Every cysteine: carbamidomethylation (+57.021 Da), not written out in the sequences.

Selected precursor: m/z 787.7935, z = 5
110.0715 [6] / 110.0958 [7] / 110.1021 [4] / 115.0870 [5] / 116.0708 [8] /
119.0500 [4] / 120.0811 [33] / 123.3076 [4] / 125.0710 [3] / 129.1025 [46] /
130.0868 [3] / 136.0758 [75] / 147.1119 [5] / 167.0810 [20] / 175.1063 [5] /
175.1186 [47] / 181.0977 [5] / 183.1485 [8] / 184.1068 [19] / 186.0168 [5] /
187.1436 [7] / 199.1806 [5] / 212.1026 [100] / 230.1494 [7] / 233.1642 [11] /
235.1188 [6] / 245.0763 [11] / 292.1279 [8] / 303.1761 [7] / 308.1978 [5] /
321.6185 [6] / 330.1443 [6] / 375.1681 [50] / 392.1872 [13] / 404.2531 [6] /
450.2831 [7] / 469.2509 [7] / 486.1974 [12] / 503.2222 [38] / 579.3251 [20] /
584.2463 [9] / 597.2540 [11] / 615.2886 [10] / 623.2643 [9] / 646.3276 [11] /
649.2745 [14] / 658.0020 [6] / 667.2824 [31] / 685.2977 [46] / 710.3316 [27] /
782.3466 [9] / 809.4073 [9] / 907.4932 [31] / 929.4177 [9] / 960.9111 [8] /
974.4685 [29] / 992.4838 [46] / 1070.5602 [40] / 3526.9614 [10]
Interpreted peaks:
y1	175.1186
y3	450.2831
y4	579.3251
y7	907.4932
y7^3	303.1761
y8	1070.5602
b5	584.2463
b6	685.2977
b7	782.3466
b9	992.4838
b6-H2O	667.2824
b9-H2O	974.4685
b17-NH3^2	929.4177
internal PN-CO	184.1068
internal PN	212.1026
internal TK	230.1494
internal PH	235.1188
internal YQ	292.1279
internal PPI	308.1978
internal PNY	375.1681
internal PNYQ	503.2222
imm. H	110.0715
imm. F	120.0811
imm. Y	136.0758
Sequence: EGPHYTPPIPNYQPPEGRYN[Deamidated]DITKVYTQVEFKR (very weak, 30%) or EGPHYTPPIPNYQ[Deamidated]PPEGRYNDITKVYTQVEFKR (very weak, 25%) or EGPHYTPPIPN[Deamidated]YQPPEGRYNDITKVYTQVEFKR (very weak, 20%) or EGPHYTPPIPNYQPPEGRYNDITKVYTQVEFKR picked at isotope +1 (very weak, 10%)
From protein: Large ribosomal subunit protein mL40 (MRPL40, Q9NQ50)
Protein positions: 174-206
Protein's organism: Homo sapiens
Precursor neutral mass: 3933.931 Da

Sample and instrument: The sample material stems from Homo sapiens. Digestion protease: trypsin. MS/MS fragmentation: HCD.